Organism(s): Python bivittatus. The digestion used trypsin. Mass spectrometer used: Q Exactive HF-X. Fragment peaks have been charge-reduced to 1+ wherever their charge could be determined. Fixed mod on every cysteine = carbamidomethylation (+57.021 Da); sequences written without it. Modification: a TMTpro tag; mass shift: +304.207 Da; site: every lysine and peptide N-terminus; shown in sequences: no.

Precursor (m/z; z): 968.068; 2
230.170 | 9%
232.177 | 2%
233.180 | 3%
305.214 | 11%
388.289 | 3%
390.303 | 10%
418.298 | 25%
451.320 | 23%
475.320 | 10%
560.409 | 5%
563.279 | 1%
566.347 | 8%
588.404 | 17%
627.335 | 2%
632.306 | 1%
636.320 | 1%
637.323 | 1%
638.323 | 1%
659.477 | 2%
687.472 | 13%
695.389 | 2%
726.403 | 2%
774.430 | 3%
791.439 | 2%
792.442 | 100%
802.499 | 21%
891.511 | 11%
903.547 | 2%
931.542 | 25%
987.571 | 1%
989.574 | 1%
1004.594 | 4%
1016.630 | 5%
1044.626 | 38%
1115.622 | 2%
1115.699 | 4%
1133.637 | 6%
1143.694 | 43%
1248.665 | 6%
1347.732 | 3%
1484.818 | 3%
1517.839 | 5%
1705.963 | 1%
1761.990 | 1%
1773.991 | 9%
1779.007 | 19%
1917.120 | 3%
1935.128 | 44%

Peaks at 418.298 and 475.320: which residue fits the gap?
A gap of 57.022 fits glycine (G), residue mass 57.021.

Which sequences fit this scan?
IGLVDELVPEDK
Confidence in the match: 0.99

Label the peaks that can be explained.
792.442  y4
1935.128  p
1143.694  b8
1044.626  b7
931.542  b6
418.298  b1
451.320  y1
802.499  b5
588.404  b3
687.472  b4
891.511  y5
305.214  cleaved tag
475.320  b2
390.303  a1
566.347  y2
1248.665  y8
1133.637  y7
1016.630  a7
1517.839  y11
560.409  a3
1004.594  y6
1115.699  a8
1484.818  b11
774.430  y4-H2O
1347.732  y9
695.389  y3
903.547  a6
659.477  a4
1115.622  y7-H2O
987.571  y6-NH3

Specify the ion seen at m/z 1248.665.
You are looking at y8 at m/z 1248.665, which corresponds to the last 8 residues (DELVPEDK), charge 1+.

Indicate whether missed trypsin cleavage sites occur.
Zero.

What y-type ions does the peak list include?
y1, y2, y3, y4, y5, y6, y7, y8, y9 and y11.

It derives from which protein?
Enoyl-CoA delta isomerase 1, mitochondrial (ECI1, A0A9F2R561), residues 135 to 146.